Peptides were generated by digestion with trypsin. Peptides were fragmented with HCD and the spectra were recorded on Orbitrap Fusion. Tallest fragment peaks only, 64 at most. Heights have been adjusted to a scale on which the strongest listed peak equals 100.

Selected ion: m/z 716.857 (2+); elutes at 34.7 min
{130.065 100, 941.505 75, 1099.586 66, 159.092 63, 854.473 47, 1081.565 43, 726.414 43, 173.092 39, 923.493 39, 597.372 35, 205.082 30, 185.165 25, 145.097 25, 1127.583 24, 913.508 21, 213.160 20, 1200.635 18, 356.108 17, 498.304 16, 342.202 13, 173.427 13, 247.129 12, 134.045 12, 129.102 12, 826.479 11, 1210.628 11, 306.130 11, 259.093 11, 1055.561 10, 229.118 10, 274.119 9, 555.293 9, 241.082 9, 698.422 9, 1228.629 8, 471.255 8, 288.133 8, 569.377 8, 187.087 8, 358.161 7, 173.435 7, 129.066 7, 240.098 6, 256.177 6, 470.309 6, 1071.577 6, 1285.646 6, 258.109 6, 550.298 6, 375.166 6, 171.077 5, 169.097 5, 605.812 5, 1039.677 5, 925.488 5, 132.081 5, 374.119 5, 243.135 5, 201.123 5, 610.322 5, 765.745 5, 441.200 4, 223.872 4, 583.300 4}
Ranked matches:
* VREIVEQSWTAD [very strong, 99%]
Elemental formula: C62H97N17O22
Calculated monoisotopic mass: 1431.6994 Da
Matched intensity: 70%
Peak assignments: 134.05 -> y1; 205.08 -> y2; 306.13 -> y3; 256.18 -> b2; 498.30 -> b4; 597.37 -> b5; 726.41 -> b6; 854.47 -> b7; 941.51 -> b8; 471.26 -> b8^2; 1127.58 -> b9; 1228.63 -> b10; 923.49 -> b8-H2O; 555.29 -> b9-H2O^2; 1210.63 -> b10-H2O; 605.81 -> b10-H2O^2; 470.31 -> a4; 569.38 -> a5; 698.42 -> a6; 826.48 -> a7; 913.51 -> a8; 1099.59 -> a9; 1200.64 -> a10; 145.10 -> TA-CO internal; 173.09 -> TA internal; 185.17 -> IV-CO internal; 201.12 -> VE-CO internal; 213.16 -> IV internal; 229.12 -> VE internal; 240.10 -> EQ-H2O internal; 243.14 -> EI internal; 258.11 -> EQ internal; 274.12 -> SW internal; 288.13 -> WT internal; 342.20 -> EIV internal; 375.17 -> SWT internal; 159.09 -> imm(W)